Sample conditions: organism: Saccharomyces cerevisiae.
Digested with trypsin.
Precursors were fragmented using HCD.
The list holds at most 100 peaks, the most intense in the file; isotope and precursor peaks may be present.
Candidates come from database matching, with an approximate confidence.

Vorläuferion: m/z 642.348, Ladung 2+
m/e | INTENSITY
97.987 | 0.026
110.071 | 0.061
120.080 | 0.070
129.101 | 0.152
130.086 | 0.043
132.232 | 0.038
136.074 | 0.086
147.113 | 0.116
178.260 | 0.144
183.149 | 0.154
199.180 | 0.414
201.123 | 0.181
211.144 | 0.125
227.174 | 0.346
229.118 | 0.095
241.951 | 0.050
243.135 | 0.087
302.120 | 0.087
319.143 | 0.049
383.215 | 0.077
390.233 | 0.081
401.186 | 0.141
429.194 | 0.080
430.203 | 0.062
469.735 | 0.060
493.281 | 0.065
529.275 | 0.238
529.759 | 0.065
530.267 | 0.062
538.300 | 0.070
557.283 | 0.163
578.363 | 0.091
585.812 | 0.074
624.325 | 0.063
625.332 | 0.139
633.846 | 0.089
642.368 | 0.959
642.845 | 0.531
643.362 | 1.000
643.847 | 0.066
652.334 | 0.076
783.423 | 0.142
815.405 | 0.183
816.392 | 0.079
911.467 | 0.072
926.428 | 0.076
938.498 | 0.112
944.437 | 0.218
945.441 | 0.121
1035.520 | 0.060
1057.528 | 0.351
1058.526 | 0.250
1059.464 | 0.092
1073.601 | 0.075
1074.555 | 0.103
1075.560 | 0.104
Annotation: 120.080 = imm(F), 129.101 = y1-H2O, 130.086 = y1-NH3, 136.074 = imm(Y), 147.113 = y1, 199.180 = a2, 227.174 = b2, 390.233 = y3, 529.275 = y8²⁺, 585.812 = y9²⁺, 633.846 = p-NH3²⁺, 652.334 = y5, 815.405 = y6, 926.428 = y7-H2O, 944.437 = y7, 945.441 = y7 isotope, 1057.528 = y8, 1058.526 = y8 isotope
Candidate sequences: {"ILLEYFDKDK": 0.99}